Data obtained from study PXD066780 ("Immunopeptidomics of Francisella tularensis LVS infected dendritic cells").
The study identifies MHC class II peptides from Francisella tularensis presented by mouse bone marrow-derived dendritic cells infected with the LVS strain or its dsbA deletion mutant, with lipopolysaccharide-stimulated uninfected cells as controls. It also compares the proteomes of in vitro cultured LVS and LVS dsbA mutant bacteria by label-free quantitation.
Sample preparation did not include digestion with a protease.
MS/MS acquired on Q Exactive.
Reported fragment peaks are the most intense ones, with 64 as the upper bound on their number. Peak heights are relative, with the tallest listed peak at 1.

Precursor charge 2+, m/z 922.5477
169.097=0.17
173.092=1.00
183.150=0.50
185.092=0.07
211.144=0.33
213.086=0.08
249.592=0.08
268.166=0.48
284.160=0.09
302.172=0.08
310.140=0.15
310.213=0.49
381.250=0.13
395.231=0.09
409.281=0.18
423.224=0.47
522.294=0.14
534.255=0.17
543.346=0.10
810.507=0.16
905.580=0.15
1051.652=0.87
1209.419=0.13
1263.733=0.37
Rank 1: PAVIKSLTIQPDPIVVPG - highly likely, 90%
Calculated mass: 1843.0819 Da
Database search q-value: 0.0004
From protein: Ganglioside GM2 activator (Gm2a, Q60648)
Position in protein: 45-62
Organism: Mus musculus
Interpreted peaks:
173.092,y2
169.097,b2
268.166,b3
381.250,b4
810.507,b8
1051.652,b10
1263.733,b12
905.580,b9-H2O
183.150,int(PI-CO)
185.092,int(PD-CO)
211.144,int(PI)
213.086,int(PD)
284.160,int(SLT-H2O)
302.172,int(SLT)
310.140,int(PDP)
310.213,int(PIV)
409.281,int(PIVV)
423.224,int(PDPI)
522.294,int(PDPIV)